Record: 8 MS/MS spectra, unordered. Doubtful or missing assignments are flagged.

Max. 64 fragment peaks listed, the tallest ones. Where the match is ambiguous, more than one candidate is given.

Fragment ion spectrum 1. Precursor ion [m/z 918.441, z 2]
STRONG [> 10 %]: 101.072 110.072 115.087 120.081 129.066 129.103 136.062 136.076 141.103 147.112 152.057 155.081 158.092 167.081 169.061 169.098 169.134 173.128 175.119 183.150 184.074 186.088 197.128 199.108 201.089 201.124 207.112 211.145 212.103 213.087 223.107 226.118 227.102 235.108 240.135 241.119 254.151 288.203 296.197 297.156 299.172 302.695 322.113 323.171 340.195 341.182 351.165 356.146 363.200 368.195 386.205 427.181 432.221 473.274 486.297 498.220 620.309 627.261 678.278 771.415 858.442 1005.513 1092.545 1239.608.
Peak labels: 101.072 imm. Q; 120.081 imm. F; 158.092 a2; 169.061 b2-NH3; 175.119 y1; 186.088 b2; 299.172 b3; 363.200 y3; 368.195 b4-H2O; 386.205 b4; 432.221 y4-H3PO4; 620.309 y11-H3PO4++; 771.415 y7-H3PO4; 858.442 y8-H3PO4; 1005.513 y9-H3PO4; 1092.545 y10-H3PO4; 1239.608 y11-H3PO4
Assignment: GQLSLFSFSPNKS[Phospho]TSR
Confidence: 0.65
Close rivals: GQLSLFSFSPNKSTS[Phospho]R - 0.10
Positional isomers that this scan does not fully resolve.

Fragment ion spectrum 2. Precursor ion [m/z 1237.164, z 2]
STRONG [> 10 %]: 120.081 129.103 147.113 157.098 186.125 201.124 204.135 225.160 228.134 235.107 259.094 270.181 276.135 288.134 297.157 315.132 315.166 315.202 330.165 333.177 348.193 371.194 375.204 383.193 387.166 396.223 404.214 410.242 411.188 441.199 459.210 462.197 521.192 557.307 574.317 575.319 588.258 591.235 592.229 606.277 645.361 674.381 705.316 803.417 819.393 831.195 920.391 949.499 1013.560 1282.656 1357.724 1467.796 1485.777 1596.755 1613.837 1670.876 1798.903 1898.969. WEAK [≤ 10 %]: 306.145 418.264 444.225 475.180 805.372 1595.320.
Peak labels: -
Assignment: no confident match

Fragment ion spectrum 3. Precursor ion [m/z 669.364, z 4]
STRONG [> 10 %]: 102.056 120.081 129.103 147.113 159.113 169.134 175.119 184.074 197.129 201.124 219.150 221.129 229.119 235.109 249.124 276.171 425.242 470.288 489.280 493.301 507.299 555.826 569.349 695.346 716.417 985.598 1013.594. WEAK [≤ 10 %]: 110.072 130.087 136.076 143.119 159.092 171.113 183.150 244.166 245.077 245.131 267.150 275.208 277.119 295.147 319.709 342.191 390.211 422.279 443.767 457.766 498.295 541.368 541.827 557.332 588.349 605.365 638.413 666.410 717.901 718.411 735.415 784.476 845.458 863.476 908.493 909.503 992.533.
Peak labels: -
Assignment: not identified

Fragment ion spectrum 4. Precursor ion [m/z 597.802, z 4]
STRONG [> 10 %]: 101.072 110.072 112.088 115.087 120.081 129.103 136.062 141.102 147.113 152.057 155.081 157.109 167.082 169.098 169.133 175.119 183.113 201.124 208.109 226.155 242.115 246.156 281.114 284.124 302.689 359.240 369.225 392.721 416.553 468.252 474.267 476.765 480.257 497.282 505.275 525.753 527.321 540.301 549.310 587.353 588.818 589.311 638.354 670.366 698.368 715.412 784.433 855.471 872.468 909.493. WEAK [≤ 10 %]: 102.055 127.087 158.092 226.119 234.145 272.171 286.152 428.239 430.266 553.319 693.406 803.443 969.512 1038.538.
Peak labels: -
Assignment: no peptide assigned

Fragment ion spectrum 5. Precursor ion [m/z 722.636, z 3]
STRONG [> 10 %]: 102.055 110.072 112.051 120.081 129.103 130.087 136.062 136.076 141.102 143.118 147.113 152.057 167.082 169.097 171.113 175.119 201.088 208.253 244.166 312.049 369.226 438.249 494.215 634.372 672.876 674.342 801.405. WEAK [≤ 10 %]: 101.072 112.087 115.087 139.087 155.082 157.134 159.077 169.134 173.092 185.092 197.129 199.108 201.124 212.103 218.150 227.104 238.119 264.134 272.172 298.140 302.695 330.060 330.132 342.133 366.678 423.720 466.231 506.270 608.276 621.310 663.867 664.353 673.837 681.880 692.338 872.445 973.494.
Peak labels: 102.055 imm. E; 110.072 imm. H; 112.087 imm. R-NH3; 136.076 imm. Y; 159.077 a2; 175.119 y1; 272.172 y2; 366.678 y6++; 369.226 y3; 438.249 y4-H3PO4; 621.310 b6; 634.372 y6-H3PO4; 692.338 b7
Assignment: ADPSHLAPEDAYS[Phospho]PVS[Phospho]PPR
Confidence: 0.75

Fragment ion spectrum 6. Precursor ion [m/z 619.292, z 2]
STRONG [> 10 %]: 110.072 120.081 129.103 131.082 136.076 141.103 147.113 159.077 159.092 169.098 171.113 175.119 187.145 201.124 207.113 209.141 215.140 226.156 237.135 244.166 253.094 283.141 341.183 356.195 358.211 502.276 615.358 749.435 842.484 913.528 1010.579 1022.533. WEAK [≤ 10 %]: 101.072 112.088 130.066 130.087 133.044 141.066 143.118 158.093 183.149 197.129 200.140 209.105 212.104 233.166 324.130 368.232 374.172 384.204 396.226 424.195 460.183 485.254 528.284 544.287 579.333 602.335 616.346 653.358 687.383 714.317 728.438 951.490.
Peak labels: -
Assignment: not identified

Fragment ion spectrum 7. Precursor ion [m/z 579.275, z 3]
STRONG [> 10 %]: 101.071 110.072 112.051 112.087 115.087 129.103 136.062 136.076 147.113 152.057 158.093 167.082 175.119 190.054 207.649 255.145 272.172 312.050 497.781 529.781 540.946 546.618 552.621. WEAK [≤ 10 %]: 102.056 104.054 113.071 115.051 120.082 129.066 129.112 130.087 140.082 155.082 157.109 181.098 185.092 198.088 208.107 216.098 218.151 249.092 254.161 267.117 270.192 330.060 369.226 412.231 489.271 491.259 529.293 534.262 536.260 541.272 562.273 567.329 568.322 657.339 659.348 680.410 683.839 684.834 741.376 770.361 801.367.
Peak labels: 101.071 imm. Q; 102.056 imm. E; 112.087 imm. R-NH3; 129.112 a1; 157.109 y1-H2O; 158.093 y1-NH3; 175.119 y1; 254.161 y2-H2O; 255.145 y2-NH3; 270.192 b2; 272.172 y2; 491.259 b8-H3PO4++; 536.260 y8++; 546.618 prec-H3PO4+++; 567.329 b5-H3PO4; 657.339 y5; 683.839 b11-H3PO4++; 684.834 y11-H3PO4++; 741.376 y12-H3PO4++
Assignment: RLS[Phospho]LDREEEQQPR
Confidence: 0.90
Theoretical neutral mass: 1734.8050 Da
Backbone bonds with an ion: 5 of 12
From protein: Chromo domain-containing protein (NCU06696, Q1K742)

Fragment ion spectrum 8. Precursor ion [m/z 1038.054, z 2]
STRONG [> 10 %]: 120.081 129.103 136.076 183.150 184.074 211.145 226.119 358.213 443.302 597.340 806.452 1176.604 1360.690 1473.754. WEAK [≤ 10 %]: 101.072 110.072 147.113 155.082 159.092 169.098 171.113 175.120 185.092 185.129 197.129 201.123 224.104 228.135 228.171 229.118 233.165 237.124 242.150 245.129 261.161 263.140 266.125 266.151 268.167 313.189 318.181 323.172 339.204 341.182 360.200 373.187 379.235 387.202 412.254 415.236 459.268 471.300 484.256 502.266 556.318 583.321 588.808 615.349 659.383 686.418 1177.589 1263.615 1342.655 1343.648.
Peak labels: -
Assignment: no confident match

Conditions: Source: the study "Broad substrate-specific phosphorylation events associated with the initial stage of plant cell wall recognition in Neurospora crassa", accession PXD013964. The sample was obtained from Neurospora crassa. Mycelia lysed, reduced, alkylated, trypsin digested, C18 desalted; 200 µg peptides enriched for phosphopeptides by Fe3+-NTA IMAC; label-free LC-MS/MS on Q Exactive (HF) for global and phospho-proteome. Proteins were proteolysed with trypsin.